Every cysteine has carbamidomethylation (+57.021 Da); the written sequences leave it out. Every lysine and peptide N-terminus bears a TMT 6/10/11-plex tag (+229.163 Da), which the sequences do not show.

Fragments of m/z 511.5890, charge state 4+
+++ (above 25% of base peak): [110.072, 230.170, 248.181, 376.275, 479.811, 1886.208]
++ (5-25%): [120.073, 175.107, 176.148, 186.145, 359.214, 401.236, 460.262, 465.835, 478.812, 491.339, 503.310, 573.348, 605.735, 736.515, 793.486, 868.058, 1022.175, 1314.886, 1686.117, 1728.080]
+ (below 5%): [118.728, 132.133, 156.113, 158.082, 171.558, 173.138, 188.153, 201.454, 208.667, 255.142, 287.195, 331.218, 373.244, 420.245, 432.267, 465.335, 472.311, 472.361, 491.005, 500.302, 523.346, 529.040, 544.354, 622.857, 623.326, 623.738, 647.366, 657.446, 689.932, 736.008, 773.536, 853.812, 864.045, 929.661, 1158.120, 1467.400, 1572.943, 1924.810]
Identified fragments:
- 376.28: y1
- 929.66: y4
- 465.34: y4++
- 736.01: y7++
- 491.01: y7+++
- 359.21: b1
- 460.26: b2
- 573.35: b3
- 331.22: a1
- 432.27: a2
- 1022.18: parent++
- 230.17: intact tag
Shortlist: {"ETLPSKPVKK": "fairly high"}
Modifications: only the fixed ones; Chemical formula: C83[13C]16H171N17[15N]4O23; Share of listed intensity explained: 34%; Cleavages seen: 5 of 9; Neutral mass: 2042.327 Da; Stretches of unproven order: P4-K6, P7-K9

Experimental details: The sample originates from Homo sapiens. Experimental condition: material: secretome (cell culture supernatant). Proteolysis was carried out with trypsin. MS instrument: Q Exactive.